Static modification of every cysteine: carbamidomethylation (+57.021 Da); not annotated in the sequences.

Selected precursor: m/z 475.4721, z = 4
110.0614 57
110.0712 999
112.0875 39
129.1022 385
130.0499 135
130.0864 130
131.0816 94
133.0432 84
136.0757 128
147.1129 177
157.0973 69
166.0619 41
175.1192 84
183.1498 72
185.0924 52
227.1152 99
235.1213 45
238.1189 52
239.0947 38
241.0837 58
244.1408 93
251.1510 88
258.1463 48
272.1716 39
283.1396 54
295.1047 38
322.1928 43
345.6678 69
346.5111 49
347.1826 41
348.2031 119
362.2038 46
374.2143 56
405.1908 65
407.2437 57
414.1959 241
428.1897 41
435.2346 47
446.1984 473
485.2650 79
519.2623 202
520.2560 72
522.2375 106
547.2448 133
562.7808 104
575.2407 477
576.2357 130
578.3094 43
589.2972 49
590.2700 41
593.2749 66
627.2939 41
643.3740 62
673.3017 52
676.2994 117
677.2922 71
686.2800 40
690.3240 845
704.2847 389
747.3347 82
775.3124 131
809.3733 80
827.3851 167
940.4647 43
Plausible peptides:
1) SRSDEEASPLHPACSQK (very strong)
Molecular formula: C76H123N25O30S | Precursor mass error: +0.2 ppm | Share of listed intensity explained: 79% | Bonds covered: 13 of 16 | From protein: Pleckstrin homology domain-containing family M member 2 (PLEKHM2, Q8IWE5) | Residues: 327-343 | Taxon: Homo sapiens | Neutral mass: 1897.859 Da
Matched peaks:
- imm H, 110.0712
- imm R-17, 112.0875
- y1-18, 129.1022
- y1-17, 130.0864
- imm C(cam), 133.0432
- y1, 147.1129
- internal SP-28, 157.0973
- internal SP, 185.0924
- b2-17, 227.1152
- internal HP, 235.1213
- b2, 244.1408
- internal LH, 251.1510
- y2-17, 258.1463
- y6^2, 345.6678
- y9^3, 346.5111
- internal PLH, 348.2031
- y3, 362.2038
- y7-18^2, 405.1908
- y7^2, 414.1959
- b4-18, 428.1897
- internal SPLH, 435.2346
- b4, 446.1984
- y9^2, 519.2623
- y4, 522.2375
- a5, 547.2448
- y10^2, 562.7808
- b5, 575.2407
- y5-17, 576.2357
- y11-18^2, 589.2972
- y5, 593.2749
- y6-17, 673.3017
- b6-18, 686.2800
- y6, 690.3240
- b6, 704.2847
- b7, 775.3124
- y7-18, 809.3733
- y7, 827.3851
- y8, 940.4647

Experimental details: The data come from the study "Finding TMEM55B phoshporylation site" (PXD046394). The sample derives from Homo sapiens. Recorded for this sample: strain: U2OS; material: cells; genotype: TMEM55B wild type-GFP expression (adenovirus); treatment: sodium arsenite; dose: 300 µM; time: 2 h; extract: GFP pull-down, gel band, chymotrypsin digest. Spectra from Orbitrap Fusion Lumos, fragmentation method HCD.